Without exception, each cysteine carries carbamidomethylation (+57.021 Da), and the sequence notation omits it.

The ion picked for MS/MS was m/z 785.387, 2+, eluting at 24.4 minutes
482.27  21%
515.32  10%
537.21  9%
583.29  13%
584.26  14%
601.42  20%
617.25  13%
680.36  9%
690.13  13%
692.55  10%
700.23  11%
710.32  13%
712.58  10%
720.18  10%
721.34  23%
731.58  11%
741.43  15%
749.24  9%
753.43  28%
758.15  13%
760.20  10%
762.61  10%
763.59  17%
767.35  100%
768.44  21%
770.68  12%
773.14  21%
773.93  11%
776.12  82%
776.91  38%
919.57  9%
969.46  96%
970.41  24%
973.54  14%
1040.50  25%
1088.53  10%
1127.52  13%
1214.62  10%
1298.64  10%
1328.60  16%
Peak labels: 482.27 (y(4)); 583.29 (b(6)-H2O); 584.26 (b(6)-NH3); 680.36 (b(7)-H2O); 776.12 (p-H2O 2+); 969.46 (y(8)); 970.41 (y(8) iso1); 1040.50 (y(9)); 1088.53 (b(10)); 1127.52 (y(10)); 1214.62 (y(11)); 1298.64 (b(12)); 1328.60 (y(12))
Proposed sequence: LQNSSAPCTEPLPR
Est. probability: 99%
Other possibilities: none found
Modifications: only the fixed ones
Theoretical neutral mass: 1568.7617 Da
Bonds covered: 7 of 13
Measured neutral mass: 1568.759 Da
Residues whose order the peaks leave open: L1-Q2, P7-E10, P11-L12, P13-R14

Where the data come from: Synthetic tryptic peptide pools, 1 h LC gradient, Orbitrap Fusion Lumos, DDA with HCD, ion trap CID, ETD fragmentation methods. Sample details: run type: standard; material: synthetic tryptic peptide pool. The peptide ions were fragmented by CID. MS2 resolution: low (0.5 m/z tolerance). The peptides are synthetic standards.